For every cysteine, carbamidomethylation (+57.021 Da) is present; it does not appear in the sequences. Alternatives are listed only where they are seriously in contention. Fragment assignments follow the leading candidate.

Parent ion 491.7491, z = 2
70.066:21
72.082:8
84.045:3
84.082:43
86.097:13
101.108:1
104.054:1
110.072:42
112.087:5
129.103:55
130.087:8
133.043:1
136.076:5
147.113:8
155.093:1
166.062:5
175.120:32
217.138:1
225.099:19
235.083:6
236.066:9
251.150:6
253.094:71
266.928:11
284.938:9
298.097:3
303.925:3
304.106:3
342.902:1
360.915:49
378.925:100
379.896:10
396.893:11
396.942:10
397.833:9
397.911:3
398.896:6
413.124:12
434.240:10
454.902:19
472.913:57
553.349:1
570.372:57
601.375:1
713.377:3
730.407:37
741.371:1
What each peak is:
- immonium P, 70.066
- immonium K-NH3, 84.082
- immonium L/I, 86.097
- immonium K, 101.108
- immonium H, 110.072
- immonium R-NH3, 112.087
- immonium C(cam), 133.043
- y1, 175.120
- a2, 225.099
- b2-H2O, 235.083
- b2, 253.094
- int(HC), 298.097
- b3, 413.124
- y7++, 434.240
- y5-NH3, 553.349
- y5, 570.372
- y6-NH3, 713.377
- y6, 730.407
Rank 1: DHCPGLKR [confident, 98%]
Modified residues: only the fixed ones; Formula: C40H67N15O12S; Monoisotopic mass: 981.4814 Da; Explained intensity: 48%; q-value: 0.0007; Precursor neutral mass: 981.484 Da

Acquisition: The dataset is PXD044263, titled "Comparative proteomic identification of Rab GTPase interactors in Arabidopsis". Derived from Arabidopsis thaliana. Liquid-grown seedling roots treated with NAA; DTSSP crosslinking, microsome solubilisation in CHAPS, anti-GFP magnetic bead co-IP; short SDS-PAGE, in-gel trypsin digestion; C18 nanoLC 60 min gradient, Q Exactive HF, top-12 HCD. Sample conditions: strain: Col-0; material: roots; treatment: naphthyl acetic acid; dose: 5 µM; time: 3 days after treatment (17 days growth); medium: 0.3x Murashige and Skoog, 1% sucrose, liquid; extract: anti-GFP co-immunoprecipitation of crosslinked microsomes. The proteins had been digested by trypsin.